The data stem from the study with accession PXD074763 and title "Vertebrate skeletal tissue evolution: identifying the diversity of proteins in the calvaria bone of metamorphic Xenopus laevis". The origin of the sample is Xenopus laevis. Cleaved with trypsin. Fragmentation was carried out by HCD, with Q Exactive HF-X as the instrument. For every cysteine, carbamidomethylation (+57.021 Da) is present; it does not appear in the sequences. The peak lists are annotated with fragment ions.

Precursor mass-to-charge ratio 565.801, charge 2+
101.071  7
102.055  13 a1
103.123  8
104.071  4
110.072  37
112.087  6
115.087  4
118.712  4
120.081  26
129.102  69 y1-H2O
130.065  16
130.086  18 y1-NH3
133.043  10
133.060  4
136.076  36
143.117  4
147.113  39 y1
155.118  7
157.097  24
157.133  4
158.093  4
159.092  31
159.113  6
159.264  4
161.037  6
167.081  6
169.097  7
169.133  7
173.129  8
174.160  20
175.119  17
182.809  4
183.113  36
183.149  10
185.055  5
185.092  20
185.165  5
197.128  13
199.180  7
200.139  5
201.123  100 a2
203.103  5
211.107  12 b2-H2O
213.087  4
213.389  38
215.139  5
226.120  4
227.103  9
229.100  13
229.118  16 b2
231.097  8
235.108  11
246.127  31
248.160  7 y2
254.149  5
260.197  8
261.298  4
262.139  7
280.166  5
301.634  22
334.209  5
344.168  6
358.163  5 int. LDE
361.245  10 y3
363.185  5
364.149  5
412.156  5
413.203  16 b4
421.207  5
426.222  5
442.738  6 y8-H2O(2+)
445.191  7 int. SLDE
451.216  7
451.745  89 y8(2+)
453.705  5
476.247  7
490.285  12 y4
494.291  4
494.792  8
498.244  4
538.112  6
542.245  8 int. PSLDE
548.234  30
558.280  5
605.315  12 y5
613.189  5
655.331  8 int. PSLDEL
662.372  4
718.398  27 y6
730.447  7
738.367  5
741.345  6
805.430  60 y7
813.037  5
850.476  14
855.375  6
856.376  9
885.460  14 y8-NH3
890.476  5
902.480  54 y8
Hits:
  EVPSLDELTK (very high, 99%)
Formula: C49H83N11O19
Theoretical neutral mass: 1129.5867 Da
Matched intensity: 44%
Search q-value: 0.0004
Observed mass: 1129.587 Da